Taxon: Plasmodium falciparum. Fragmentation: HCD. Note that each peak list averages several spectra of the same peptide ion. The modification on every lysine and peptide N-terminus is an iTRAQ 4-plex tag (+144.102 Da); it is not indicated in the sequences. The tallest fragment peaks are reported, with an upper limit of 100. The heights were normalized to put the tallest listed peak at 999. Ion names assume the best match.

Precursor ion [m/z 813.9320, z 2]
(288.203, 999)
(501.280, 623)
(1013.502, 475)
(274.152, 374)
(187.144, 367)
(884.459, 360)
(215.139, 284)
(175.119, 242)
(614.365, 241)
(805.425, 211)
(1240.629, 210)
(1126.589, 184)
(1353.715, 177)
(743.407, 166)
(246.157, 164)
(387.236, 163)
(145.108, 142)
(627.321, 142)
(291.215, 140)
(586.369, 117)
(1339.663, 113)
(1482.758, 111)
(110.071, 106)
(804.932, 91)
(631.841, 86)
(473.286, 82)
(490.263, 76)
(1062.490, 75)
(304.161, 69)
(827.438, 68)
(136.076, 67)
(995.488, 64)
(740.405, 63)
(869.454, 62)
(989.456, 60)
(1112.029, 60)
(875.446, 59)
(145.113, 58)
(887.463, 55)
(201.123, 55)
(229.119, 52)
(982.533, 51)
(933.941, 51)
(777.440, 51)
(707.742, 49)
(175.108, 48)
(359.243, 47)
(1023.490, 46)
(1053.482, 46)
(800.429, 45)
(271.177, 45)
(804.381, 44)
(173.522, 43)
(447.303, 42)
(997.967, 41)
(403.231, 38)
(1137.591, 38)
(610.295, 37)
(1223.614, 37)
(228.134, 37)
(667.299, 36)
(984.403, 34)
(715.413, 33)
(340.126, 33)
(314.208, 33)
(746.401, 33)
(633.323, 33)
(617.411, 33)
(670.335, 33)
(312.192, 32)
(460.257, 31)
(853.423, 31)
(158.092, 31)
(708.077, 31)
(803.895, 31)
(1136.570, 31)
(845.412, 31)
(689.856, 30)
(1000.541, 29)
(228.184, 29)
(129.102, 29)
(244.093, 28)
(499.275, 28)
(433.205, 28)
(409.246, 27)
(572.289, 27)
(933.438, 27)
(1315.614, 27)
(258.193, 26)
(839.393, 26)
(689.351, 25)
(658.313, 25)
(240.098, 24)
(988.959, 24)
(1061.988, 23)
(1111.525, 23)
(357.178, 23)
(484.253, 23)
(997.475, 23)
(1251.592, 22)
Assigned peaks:
175.119 → y(1) +R
288.203 → y(2) +L
403.231 → y(3) +D
490.263 → y(4) +S
627.321 → y(5) +H
740.405 → y(6) +I
827.438 → y(7) +S
884.459 → y(8) +G
1013.502 → y(9) +E
1126.589 → y(10) +I
1240.629 → y(11) +N
1353.715 → y(12) +L
274.152 → b(1) +E
387.236 → b(2) +L
501.280 → b(3) +N
614.365 → b(4) +I
743.407 → b(5) +E
800.429 → b(6) +G
887.463 → b(7) +S
1000.541 → b(8) +I
1339.663 → b(11) +HSD
670.335 → b(11)++
158.092 → y(1)-NH3
271.177 → y(2)-NH3
610.295 → y(5)-NH3
995.488 → y(9)-H2O
1223.614 → y(11)-NH3
484.253 → b(3)-NH3
869.454 → b(7)-H2O
982.533 → b(8)-H2O
246.157 → a(1)
359.243 → a(2)
473.286 → a(3)
586.369 → a(4)
715.413 → a(5)
804.932 → p-H2O++
805.425 → p-NH3++
201.123 → internal SI
228.134 → internal LN
229.119 → internal DL
340.126 → internal HSD
357.178 → internal NIE
110.071 → H immonium
145.108 → intact tag
Candidate sequences:
* ELNIEGSIHSDLR - 0.99
Modified residues: only the fixed ones
Molecular formula: C66[13C]3H115N20[15N]O24
Calculated mass: 1625.8495 Da
Intensity explained: 69%
Stretches of unproven order: none